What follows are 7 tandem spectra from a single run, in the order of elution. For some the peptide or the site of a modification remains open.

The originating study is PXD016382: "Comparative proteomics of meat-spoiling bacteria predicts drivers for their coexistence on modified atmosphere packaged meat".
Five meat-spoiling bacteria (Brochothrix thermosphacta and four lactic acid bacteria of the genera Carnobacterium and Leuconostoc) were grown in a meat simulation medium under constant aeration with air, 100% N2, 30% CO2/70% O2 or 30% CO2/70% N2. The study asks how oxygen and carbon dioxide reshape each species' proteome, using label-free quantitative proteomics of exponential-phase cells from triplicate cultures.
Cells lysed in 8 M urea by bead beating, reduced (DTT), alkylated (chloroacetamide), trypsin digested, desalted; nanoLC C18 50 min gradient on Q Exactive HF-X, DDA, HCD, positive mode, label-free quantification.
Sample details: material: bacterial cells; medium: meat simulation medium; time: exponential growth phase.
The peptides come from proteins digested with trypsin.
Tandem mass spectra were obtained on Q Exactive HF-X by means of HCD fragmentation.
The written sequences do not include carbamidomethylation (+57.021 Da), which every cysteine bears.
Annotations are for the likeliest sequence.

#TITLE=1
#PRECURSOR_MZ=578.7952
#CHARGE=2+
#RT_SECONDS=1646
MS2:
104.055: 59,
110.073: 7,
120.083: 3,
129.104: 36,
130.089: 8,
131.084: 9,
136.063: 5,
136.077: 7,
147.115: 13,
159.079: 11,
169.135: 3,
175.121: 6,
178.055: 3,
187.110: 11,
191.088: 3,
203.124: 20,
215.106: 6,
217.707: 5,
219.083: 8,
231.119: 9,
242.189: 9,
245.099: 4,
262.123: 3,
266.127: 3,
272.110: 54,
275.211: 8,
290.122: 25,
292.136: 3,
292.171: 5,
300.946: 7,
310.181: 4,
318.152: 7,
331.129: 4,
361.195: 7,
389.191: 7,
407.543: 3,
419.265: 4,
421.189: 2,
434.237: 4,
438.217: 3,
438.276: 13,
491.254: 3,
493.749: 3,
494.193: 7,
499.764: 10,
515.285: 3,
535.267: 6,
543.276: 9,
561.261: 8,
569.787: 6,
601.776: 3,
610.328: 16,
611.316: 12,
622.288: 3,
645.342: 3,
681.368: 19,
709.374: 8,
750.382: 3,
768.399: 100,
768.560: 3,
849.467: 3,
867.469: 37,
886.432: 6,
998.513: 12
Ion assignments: no assignments
Peptide call: unassigned

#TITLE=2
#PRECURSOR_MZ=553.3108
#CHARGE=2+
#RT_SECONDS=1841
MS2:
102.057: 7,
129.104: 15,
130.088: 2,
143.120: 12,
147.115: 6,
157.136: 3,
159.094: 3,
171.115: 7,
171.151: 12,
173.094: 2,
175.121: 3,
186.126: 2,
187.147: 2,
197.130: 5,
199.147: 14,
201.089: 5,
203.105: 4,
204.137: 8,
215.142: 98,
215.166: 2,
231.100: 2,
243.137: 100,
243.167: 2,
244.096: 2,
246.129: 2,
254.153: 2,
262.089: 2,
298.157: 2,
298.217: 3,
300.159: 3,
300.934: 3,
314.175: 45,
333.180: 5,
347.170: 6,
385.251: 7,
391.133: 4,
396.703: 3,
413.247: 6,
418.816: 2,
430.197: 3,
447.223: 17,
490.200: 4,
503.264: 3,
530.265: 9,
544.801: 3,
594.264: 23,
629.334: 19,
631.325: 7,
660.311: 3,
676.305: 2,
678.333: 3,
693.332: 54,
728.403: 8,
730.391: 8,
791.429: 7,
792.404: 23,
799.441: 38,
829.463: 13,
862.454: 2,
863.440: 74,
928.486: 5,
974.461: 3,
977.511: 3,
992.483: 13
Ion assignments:
y1-NH3: 130.088
y1: 147.115
immonium W: 159.094
b2-NH3: 298.157
p-NH3(2+): 544.801
y7: 791.429
y8: 977.511
Peptide call: KWTLQNTSK, weak, 40%

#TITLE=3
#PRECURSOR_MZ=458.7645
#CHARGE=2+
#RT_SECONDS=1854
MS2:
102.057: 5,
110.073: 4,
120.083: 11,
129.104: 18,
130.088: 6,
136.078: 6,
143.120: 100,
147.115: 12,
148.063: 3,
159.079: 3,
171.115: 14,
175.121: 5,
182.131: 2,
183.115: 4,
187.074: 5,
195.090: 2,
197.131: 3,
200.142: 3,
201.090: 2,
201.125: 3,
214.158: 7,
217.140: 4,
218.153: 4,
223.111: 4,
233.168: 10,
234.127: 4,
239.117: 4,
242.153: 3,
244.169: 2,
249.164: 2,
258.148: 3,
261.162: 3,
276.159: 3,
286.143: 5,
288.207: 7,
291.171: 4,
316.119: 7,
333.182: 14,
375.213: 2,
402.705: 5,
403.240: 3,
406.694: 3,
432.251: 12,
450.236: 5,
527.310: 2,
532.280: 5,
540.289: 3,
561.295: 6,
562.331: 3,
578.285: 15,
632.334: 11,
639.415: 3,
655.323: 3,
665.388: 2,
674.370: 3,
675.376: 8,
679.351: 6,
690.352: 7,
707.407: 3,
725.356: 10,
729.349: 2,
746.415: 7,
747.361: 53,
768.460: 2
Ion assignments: no assignments
Peptide call: no confident match

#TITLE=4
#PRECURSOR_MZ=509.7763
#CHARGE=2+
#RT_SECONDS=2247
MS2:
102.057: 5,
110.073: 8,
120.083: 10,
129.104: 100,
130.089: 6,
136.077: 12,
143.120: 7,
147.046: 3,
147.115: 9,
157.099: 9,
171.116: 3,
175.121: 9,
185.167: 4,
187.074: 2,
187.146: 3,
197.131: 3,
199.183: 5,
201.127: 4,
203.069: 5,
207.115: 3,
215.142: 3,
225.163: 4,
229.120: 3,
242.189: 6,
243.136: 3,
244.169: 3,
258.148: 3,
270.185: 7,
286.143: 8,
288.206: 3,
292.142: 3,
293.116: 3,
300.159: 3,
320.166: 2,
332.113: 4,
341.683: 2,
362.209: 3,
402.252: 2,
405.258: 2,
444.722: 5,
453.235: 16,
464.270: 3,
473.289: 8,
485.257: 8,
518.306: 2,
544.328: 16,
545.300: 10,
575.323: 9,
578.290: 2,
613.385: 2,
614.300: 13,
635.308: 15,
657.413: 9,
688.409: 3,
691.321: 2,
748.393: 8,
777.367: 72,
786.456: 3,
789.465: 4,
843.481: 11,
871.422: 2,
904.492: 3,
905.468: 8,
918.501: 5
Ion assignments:
immonium E: 102.057
immonium F: 120.083
immonium Y: 136.077
y1: 175.121
b2-NH3: 225.163
b2: 242.189
b3: 405.258
y6-NH3(2+): 444.722
y6(2+): 453.235
y3: 485.257
y4: 614.300
y5: 777.367
y6: 905.468
Peptide call: IKYEYFR, strong, 85%
Precursor error: +9.5 ppm | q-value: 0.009 | Organism: Carnobacterium divergens | Stretches of unproven order: Y5-F6

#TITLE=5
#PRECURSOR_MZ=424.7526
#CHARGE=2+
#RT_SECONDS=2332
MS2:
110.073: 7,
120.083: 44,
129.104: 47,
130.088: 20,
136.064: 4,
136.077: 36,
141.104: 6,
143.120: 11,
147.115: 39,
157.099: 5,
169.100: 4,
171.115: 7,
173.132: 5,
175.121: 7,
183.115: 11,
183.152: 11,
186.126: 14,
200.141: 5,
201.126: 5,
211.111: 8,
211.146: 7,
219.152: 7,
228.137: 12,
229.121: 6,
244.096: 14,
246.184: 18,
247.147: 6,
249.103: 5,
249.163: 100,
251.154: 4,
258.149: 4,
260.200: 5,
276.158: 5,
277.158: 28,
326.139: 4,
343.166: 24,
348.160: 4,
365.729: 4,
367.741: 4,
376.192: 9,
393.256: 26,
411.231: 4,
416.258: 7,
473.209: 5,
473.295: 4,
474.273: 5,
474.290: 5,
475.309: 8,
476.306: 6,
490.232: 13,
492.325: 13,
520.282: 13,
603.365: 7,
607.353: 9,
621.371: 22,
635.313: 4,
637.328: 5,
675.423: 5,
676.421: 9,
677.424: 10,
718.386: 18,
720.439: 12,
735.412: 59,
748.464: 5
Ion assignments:
immonium F: 120.083
y1-H2O: 129.104
y1-NH3: 130.088
y1: 147.115
a2: 200.141
b2-NH3: 211.111
b2: 228.137
y2: 246.184
int(NEV): 343.166
int(EVF): 376.192
y3: 393.256
y4: 492.325
y5: 621.371
y6-NH3: 718.386
y6: 735.412
Peptide call: INEVFVK, very strong, 98%
Precursor error: +12.1 ppm | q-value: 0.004 | Stretches of unproven order: none

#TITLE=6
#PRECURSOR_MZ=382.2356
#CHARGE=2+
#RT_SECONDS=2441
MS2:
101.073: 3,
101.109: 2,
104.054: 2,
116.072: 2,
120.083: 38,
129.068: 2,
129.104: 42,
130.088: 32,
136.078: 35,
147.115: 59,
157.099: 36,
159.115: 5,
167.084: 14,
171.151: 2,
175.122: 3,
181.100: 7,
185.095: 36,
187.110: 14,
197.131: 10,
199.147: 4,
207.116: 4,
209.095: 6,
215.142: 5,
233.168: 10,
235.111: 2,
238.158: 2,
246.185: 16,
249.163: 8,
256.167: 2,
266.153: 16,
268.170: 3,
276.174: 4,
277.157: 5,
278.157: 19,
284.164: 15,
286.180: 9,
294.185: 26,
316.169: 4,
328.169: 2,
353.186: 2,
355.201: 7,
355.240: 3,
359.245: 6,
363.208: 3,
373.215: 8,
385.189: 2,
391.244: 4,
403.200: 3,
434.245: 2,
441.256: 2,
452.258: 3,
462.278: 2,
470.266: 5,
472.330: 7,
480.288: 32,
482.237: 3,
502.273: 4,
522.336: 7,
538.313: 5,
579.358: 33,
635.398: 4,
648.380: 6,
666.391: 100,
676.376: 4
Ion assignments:
a2: 101.073
b2: 129.068
immonium Y: 136.078
y1: 175.122
y3: 359.245
y4: 472.330
y5: 635.398
Peptide call: GAYLALR, very weak, 30%

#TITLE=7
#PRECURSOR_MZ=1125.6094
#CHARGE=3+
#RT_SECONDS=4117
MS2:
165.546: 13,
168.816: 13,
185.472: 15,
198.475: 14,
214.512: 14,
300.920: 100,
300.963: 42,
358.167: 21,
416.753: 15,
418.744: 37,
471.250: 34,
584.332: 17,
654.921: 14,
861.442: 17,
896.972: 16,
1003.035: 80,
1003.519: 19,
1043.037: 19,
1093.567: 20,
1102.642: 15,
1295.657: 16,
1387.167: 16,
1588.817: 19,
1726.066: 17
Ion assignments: no assignments
Peptide call: no confident match